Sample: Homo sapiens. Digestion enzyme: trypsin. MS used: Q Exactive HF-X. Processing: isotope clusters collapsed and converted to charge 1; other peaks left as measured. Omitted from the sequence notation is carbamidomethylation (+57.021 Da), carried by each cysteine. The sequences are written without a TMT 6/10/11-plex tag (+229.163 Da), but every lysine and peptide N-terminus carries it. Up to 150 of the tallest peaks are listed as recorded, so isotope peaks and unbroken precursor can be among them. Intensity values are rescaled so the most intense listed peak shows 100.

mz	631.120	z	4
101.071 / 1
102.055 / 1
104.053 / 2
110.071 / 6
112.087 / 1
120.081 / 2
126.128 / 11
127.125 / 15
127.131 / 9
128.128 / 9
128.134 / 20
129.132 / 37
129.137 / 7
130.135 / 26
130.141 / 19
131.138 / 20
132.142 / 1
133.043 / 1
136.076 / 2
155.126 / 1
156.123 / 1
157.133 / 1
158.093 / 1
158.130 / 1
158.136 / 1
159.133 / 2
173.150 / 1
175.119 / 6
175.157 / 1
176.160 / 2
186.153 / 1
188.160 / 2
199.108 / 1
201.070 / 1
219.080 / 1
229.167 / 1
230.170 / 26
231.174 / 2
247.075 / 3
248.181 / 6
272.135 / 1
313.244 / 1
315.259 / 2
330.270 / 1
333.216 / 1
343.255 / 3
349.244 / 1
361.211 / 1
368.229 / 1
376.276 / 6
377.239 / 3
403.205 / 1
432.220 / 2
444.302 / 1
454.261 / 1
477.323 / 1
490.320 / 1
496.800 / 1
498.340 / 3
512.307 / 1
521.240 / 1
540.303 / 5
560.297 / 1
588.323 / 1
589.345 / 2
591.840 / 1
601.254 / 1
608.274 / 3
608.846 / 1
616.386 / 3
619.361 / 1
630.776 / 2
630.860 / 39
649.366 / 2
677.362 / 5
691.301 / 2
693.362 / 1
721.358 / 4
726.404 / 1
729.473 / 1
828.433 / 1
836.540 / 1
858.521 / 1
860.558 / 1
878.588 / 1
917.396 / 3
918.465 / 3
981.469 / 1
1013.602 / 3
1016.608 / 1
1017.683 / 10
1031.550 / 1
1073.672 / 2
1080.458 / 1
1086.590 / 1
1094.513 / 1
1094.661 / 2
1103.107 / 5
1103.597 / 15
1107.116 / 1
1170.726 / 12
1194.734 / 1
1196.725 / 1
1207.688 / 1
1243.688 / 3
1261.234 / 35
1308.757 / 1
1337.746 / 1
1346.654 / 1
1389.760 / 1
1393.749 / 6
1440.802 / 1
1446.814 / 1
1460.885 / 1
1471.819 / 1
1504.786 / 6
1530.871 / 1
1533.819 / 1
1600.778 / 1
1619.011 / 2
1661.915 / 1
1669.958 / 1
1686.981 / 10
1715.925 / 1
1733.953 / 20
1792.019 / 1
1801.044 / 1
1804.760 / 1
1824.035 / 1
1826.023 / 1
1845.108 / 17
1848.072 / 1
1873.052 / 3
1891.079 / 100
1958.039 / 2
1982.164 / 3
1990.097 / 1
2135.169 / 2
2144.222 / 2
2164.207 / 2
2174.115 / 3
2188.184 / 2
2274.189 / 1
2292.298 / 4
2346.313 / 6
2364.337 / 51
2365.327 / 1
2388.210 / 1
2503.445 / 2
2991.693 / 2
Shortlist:
1. FYHPEKEDGKLNK (0.99)
Molecular formula: C105[13C]16H189N23[15N]4O30
Calculated mass: 2520.4512 Da
Share of listed intensity explained: 43%
Bonds covered: 8 of 12
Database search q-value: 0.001
Species: Homo sapiens
Observed mass: 2520.451 Da
Order not shown by the fragments: P4-E5, K6-E7, G9-L11
Assignments:
376.276  y(1) +K
490.320  y(2) +N
1017.683  y(5) +GKL
1619.011  y(8) +KED
1845.108  y(10) +PE
1982.164  y(11) +H
377.239  b(1) +F
540.303  b(2) +Y
677.362  b(3) +H
1389.760  b(7)
1504.786  b(8) +D
1243.688  b(6)-NH3
349.244  a(1)
512.307  a(2)
649.366  a(3)
1261.234  precursor^2+
102.055  E immonium
110.071  H immonium
120.081  F immonium
136.076  Y immonium
230.170  tag ion
126.128  tag reporter
127.125  tag reporter
127.131  tag reporter
128.128  tag reporter
128.134  tag reporter
129.132  tag reporter
129.137  tag reporter
130.135  tag reporter
130.141  tag reporter
131.138  tag reporter
132.142  tag reporter M+1
231.174  tag ion M+1